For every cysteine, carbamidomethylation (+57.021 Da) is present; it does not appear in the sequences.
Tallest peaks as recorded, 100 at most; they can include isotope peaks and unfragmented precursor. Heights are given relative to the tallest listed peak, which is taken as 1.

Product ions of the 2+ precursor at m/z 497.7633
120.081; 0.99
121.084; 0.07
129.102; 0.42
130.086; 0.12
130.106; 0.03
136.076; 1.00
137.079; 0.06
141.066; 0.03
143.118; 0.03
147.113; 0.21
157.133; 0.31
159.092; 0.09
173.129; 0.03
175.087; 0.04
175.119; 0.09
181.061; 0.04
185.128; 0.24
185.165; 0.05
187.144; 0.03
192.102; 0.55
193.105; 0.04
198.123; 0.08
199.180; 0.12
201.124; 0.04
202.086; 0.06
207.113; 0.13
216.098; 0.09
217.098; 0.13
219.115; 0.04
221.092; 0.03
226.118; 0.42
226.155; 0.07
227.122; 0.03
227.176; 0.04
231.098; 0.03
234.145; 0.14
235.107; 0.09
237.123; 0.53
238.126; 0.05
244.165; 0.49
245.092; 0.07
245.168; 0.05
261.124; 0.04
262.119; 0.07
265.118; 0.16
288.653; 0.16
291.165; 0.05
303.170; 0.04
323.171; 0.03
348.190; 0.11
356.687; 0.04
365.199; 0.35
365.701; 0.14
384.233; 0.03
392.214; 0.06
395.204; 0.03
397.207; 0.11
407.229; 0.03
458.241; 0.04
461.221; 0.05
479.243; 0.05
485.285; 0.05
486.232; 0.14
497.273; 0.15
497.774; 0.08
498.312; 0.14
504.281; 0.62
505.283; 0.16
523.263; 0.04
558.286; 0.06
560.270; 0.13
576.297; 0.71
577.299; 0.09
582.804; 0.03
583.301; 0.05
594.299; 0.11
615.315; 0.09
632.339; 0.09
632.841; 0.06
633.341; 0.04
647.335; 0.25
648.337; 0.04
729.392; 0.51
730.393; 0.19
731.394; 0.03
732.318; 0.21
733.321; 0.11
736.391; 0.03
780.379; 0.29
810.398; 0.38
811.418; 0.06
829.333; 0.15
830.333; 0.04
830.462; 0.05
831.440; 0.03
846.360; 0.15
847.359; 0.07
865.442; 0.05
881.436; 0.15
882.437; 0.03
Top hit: LAYAPSTSGK
How sure: 99%
PTMs: none
Molecular formula: C44H71N11O15
Intensity explained: 31%
Bond coverage: 8 of 9
Observed mass: 993.512 Da
Cleavage: one end was not made by the enzyme
Order taken from the database: S8-G9
Ion assignments: y1-H2O+ 129.102, y1-NH3+ 130.086, y1-H2O+ isotope 130.106, immonium Y 136.076, immonium Y isotope 137.079, y1+ 147.113, a2+ 157.133, b2+ 185.128, y6++ 288.653, y3+ 291.165, b3+ 348.190, y4+ 392.214, y5+ 479.243, y6-H2O+ 558.286, y6+ 576.297, y6+ isotope 577.299, y7+ 647.335, y7+ isotope 648.337, y8+ 810.398, y9+ 881.436, y9+ isotope 882.437

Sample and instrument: Proteins were cut into peptides with trypsin. The technique used to fragment the peptides was HCD.